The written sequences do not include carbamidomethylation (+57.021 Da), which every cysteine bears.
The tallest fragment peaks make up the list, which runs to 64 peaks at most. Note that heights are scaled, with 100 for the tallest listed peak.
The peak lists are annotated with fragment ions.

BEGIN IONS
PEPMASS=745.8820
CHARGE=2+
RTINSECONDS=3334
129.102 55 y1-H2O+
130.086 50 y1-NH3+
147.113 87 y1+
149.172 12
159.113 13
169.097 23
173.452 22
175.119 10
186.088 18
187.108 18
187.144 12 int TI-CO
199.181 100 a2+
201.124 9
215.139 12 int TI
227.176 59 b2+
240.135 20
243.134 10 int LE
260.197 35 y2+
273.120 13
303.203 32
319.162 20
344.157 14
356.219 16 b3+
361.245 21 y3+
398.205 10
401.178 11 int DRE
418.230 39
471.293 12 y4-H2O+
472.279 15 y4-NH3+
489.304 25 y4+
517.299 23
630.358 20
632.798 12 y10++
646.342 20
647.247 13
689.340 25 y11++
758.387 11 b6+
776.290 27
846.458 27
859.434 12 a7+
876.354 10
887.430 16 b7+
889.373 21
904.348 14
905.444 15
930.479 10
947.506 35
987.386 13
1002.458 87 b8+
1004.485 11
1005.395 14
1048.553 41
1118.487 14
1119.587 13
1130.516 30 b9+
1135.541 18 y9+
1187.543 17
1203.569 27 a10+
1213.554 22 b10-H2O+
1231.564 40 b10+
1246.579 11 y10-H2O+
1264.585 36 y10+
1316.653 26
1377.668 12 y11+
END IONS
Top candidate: ILEMDREN[Deamidated]QTIK [firm, 99%]
Mods: deamidation on N8
Precursor error: +3.2 ppm
Backbone bonds with an ion: 9 of 11
Observed mass: 1489.749 Da

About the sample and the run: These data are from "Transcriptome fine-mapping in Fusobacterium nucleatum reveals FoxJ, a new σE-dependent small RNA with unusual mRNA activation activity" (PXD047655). Sample: Fusobacterium nucleatum subsp. nucleatum ATCC 23726. Gel band excision with in-gel trypsin digestion, or reduction/alkylation, acetone precipitation, Lys-C/trypsin digestion of total protein; nanoLC-MS/MS on Orbitrap Fusion ETD with EASY-nLC 1000; MaxQuant label-free quantification. Sample details: strain: ATCC 23726; material: cells; genome: NZ_CP028109.1. Digestion protease: trypsin. Acquisition: HCD on Orbitrap Fusion.